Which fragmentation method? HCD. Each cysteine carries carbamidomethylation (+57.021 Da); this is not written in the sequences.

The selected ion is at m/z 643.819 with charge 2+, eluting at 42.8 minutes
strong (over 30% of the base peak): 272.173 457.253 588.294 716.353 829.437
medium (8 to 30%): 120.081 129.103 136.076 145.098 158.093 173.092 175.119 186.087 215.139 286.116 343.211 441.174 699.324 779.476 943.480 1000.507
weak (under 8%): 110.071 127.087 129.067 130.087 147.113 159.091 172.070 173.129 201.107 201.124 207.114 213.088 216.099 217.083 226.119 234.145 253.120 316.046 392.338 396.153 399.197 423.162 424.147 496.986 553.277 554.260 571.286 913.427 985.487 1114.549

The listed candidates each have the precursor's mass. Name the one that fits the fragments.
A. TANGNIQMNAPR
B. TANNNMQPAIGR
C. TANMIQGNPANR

A - TANGNIQMNAPR.

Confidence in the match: 0.99
Interpreted peaks:
145.10: a2
158.09: y1-17
173.09: b2
175.12: y1
186.09: int(AN)
272.17: y2
286.12: int(NGN)
343.21: y3
399.20: int(NGNI)
441.17: b5-17
457.25: y4
553.28: b6-18
554.26: b6-17
571.29: b6
588.29: y5
699.32: y6-17
716.35: y6
829.44: y7
943.48: y8
1000.51: y9
1114.55: y10